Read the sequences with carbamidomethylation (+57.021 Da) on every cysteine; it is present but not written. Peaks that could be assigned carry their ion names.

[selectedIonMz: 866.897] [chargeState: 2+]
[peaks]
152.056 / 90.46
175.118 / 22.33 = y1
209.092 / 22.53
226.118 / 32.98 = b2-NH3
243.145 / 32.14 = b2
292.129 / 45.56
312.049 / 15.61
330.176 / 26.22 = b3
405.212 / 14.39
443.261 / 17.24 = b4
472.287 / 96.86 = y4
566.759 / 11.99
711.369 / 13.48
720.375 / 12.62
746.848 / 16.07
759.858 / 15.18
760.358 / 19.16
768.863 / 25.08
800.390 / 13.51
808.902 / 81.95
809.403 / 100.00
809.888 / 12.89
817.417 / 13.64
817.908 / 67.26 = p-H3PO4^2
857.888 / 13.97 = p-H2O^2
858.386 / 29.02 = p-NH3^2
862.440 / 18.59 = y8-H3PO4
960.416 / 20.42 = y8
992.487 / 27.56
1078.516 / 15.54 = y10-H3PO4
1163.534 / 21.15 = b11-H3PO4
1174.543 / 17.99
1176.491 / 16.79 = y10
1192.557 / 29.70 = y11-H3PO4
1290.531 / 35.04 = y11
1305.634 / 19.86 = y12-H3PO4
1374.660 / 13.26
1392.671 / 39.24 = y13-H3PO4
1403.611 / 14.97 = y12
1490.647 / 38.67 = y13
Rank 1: NKSINSESFSS(+79.97)PSLR, probability 80%; NKSINSESFS(+79.97)SPSLR, probability 10%; NKSINSES(+79.97)FSSPSLR, probability 5%
The peaks do not settle the modification site.
Precursor neutral mass: 1731.779 Da

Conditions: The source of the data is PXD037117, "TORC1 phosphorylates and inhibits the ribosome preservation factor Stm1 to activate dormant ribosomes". Species in the dataset: Saccharomyces cerevisiae and Homo sapiens. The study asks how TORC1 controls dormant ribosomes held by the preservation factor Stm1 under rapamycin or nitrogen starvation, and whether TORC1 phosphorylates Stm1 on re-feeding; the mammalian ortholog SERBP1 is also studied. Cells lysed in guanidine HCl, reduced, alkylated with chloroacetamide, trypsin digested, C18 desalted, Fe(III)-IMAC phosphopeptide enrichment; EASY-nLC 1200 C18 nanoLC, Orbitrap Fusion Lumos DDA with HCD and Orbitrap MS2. Experimental condition: extract: phosphopeptides (Fe(III)-IMAC enrichment). MS/MS acquired on Orbitrap Fusion Lumos.